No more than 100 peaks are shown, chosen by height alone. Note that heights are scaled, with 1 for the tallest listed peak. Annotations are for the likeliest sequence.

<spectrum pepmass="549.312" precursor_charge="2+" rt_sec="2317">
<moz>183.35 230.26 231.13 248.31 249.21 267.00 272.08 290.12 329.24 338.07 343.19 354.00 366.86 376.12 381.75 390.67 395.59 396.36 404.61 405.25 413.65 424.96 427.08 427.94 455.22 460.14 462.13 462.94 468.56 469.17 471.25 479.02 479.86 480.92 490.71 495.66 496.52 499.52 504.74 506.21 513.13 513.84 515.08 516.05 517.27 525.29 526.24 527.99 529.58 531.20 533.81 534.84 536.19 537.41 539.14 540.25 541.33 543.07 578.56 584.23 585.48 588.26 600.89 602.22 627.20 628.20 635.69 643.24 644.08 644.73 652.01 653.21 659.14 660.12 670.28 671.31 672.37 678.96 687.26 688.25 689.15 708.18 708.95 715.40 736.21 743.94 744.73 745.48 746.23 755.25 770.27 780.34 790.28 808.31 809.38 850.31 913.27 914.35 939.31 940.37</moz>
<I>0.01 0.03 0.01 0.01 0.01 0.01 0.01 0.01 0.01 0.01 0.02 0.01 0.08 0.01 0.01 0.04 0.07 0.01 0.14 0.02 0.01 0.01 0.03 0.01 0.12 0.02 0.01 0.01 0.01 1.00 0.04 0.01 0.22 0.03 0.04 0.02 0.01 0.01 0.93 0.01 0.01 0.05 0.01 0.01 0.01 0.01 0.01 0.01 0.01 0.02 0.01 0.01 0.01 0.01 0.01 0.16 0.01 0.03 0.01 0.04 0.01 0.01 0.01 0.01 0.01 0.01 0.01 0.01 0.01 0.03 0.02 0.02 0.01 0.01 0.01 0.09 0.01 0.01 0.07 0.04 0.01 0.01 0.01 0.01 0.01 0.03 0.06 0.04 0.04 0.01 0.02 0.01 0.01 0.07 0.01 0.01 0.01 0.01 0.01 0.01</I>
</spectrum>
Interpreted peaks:
427.08  y4+
471.25  b2+
584.23  b3+
671.31  b4+
808.31  b5+
404.61  b5++
469.17  b6++
504.74  b7++
540.25  precursor-H2O++
427.94  y4+ isotope
672.37  b4+ isotope
809.38  b5+ isotope
Suggested sequence: [TMT6plex]-LQISHEAA, 0.99
Modifications: a TMT 6/10/11-plex tag on the N-terminus; Calculated monoisotopic mass: 1096.6080 Da; Bonds covered: 6 of 7; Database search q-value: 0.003; Protein: ATP-dependent RNA helicase A (DHX9, Q08211); Taxon: Homo sapiens; Observed mass: 1096.609 Da; Order not shown by the fragments: L1-Q2

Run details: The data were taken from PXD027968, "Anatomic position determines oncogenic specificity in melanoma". Sample species: Homo sapiens. Sample details: strain: WM3918; material: melanoma cells; genotype: CRKL overexpression; extract: anti-V5 immunoprecipitation; multiplexed groups: V5-tagged CRKL bait (6 replicates) and untagged CRKL control (5 replicates). Proteins were cut into peptides with trypsin. MS2 spectra: CID, acquired on Orbitrap Fusion Lumos. Fragment masses are of low resolution, good to about 0.5 m/z.